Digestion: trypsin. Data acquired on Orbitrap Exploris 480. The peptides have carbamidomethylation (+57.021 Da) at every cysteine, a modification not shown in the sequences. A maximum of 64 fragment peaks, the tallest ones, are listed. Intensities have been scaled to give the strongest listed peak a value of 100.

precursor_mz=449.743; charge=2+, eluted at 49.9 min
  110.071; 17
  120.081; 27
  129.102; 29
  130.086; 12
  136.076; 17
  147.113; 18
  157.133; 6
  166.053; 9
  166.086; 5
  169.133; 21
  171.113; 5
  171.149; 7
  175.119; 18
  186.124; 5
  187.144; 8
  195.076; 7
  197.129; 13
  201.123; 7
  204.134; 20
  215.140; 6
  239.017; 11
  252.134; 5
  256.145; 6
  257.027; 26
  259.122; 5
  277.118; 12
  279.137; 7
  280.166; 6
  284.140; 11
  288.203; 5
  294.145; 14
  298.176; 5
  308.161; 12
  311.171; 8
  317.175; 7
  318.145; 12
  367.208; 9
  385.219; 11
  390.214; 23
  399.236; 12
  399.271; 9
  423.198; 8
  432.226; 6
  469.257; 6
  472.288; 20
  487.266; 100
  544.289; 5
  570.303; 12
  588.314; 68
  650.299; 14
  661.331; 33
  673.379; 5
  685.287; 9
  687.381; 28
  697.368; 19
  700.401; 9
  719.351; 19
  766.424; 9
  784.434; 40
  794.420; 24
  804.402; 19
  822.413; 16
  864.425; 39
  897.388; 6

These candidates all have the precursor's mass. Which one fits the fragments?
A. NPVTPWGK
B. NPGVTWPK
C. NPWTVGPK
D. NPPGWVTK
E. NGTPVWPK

Candidate A.

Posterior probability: 99%
Ions assigned:
ion	m/z
y1-H2O	129.10
y1-NH3	130.09
y1	147.11
y2-H2O	186.12
b2-NH3	195.08
y2	204.13
PVT-H2O internal	280.17
b3-NH3	294.15
PVT internal	298.18
b3	311.17
y3	390.21
y4-H2O	469.26
y4	487.27
y5-H2O	570.30
y5	588.31
y6	687.38
y7-H2O	766.42
y7	784.43